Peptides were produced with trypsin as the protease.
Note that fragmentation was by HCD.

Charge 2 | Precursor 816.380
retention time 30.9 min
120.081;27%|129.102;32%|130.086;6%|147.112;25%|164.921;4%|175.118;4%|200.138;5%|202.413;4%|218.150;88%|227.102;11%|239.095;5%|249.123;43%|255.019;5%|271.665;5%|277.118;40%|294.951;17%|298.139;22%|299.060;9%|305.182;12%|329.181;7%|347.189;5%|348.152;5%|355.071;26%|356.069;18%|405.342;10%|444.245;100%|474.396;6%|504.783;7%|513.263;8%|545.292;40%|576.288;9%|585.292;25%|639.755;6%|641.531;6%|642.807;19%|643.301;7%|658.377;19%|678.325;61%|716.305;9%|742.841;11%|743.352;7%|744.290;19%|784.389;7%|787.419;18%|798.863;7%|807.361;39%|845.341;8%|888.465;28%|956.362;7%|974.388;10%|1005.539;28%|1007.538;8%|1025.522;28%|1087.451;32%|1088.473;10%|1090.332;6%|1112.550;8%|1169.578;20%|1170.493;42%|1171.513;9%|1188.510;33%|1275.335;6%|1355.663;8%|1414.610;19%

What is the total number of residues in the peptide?
Residues: 15.

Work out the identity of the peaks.
444.245 (y4) | 218.150 (y2) | 678.325 (y13 2+) | 249.123 (a2) | 1170.493 (b11-H2O) | 545.292 (y5) | 277.118 (b2) | 1188.510 (b11) | 129.102 (y1-H2O) | 1025.522 (y9) | 888.465 (y8) | 120.081 (F immonium) | 585.292 (y11 2+) | 147.112 (y1) | 298.139 (internal PEA) | 1169.578 (y11) | 1414.610 (b13) | 744.290 (b7) | 658.377 (y6) | 642.807 (y12 2+) | 787.419 (y7) | 742.841 (y14 2+) | 227.102 (internal PE) | 974.388 (b9) | 576.288 (y11-H2O 2+) | 513.263 (y9 2+) | 845.341 (b8) | 1112.550 (y10) | 956.362 (b9-H2O) | 329.181 (y3-H2O) | 130.086 (y1-NH3) | 348.152 (b3) | 200.138 (y2-H2O) | 347.189 (y3)

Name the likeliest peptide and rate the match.
FEAN[+0.9840]GSHTEITPEAK
Reliability: confident, 99%

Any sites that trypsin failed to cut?
Zero missed sites.

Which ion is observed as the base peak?
m/z 444.245: y4, the last 4 residues (PEAK), charge 1+.

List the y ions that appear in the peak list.
y1, y2, y3, y4, y5, y6, y7, y8, y9, y10, y11, y12, y13 and y14.